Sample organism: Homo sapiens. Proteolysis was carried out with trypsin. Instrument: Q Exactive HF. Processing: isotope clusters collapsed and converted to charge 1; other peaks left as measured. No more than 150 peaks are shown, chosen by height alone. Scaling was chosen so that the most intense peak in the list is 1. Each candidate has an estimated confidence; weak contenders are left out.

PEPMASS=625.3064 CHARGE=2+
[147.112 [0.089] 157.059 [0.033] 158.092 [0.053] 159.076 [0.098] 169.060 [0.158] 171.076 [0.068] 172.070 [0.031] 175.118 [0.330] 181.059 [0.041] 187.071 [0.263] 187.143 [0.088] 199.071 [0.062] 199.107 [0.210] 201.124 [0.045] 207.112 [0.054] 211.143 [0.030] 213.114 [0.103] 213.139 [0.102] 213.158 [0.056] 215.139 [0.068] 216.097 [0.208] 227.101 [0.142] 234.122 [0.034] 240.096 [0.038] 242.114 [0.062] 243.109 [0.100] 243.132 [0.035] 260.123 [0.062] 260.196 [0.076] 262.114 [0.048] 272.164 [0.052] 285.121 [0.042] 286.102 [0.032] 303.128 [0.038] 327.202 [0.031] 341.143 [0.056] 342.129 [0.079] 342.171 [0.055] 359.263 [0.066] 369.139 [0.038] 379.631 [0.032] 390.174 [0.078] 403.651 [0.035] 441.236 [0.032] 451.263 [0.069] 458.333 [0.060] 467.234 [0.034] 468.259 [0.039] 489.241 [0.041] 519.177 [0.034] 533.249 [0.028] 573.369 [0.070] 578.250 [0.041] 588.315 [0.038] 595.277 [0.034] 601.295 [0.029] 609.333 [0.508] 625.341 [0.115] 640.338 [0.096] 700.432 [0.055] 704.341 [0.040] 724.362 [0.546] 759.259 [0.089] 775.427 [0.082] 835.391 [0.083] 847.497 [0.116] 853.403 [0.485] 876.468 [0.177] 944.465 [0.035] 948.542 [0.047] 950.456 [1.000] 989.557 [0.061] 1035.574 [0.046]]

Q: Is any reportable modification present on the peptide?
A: No.

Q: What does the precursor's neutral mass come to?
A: Neutral mass = 2 × (m/z − 1.00728) = 1248.598 Da.

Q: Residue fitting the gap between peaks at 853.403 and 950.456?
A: The spacing of 97.053 matches proline (P), whose residue mass is 97.053.

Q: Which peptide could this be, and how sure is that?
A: EGLPEDGTLYR, probability 0.99

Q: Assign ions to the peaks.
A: 158.092 = y1-NH3, 159.076 = a2, 169.060 = b2-H2O, 175.118 = y1, 187.071 = b2, 187.143 = internal TL-CO, 199.107 = internal PE-CO, 211.143 = internal LP, 215.139 = internal TL, 227.101 = internal PE, 342.129 = internal PED, 451.263 = y3, 609.333 = y5, 724.362 = y6, 835.391 = y7-H2O, 853.403 = y7, 950.456 = y8

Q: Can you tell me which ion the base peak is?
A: That peak, m/z 950.456, is y8: the last 8 residues (PEDGTLYR), charge 1+.